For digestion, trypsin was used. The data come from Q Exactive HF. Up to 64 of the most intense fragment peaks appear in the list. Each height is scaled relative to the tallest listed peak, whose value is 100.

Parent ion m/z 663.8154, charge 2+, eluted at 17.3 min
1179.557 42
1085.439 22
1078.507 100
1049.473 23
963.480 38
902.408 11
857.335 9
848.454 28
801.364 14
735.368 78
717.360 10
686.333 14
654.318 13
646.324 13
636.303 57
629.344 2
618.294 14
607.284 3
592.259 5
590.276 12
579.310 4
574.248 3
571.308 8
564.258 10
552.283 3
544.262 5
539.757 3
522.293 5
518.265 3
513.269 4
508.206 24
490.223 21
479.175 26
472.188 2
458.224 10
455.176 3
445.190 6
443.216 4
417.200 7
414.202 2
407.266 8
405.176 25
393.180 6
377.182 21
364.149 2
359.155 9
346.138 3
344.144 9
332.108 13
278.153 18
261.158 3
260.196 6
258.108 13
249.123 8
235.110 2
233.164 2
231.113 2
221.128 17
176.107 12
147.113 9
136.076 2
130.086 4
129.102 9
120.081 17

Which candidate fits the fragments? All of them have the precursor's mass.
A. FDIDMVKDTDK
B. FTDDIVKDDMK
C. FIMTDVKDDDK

B
Counting the matched b and y ions gives 3 for A, 17 for B and 4 for C.

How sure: very strong
Ions assigned:
120.081,immonium F
129.102,y1-H2O
130.086,y1-NH3
147.113,y1
221.128,a2
231.113,b2-H2O
249.123,b2
278.153,y2
332.108,internal TDD
344.144,internal DDI
346.138,b3-H2O
359.155,internal KDD
364.149,b3
393.180,y3
443.216,internal DDIV
445.190,internal TDDI
458.224,internal VKDD
479.175,b4
508.206,y4
539.757,y9++
574.248,b5-H2O
590.276,y10++
592.259,b5
618.294,y5-H2O
636.303,y5
717.360,y6-H2O
735.368,y6
848.454,y7
963.480,y8
1049.473,b9
1078.507,y9
1179.557,y10